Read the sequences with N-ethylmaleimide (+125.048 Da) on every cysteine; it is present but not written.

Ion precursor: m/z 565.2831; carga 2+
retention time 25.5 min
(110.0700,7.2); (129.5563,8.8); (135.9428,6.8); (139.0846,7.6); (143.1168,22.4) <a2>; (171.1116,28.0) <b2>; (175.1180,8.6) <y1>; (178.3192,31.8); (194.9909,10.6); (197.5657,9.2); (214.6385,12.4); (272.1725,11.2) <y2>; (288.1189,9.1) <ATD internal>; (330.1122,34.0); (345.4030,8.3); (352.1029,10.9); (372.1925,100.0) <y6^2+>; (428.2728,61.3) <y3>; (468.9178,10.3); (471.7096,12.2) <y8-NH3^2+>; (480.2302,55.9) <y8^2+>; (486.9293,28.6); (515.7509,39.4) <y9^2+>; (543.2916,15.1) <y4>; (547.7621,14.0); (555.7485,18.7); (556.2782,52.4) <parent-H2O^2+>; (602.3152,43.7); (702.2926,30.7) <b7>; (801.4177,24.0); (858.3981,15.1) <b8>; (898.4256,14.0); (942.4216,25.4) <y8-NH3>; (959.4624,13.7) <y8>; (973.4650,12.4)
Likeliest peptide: VATDAEDRPR 99%
Elemental formula: C45H76N16O18
Calculated monoisotopic mass: 1128.5523 Da
Backbone bonds with an ion: 7 of 9
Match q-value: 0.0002
Precursor neutral mass: 1128.552 Da
Peptide ends: one end was not made by the enzyme
Residues whose order the peaks leave open: T3-D4, A5-E6

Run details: The study's record names Yarrowia lipolytica and Rhodotorula toruloides. Digest: trypsin. The data were collected using HCD fragmentation.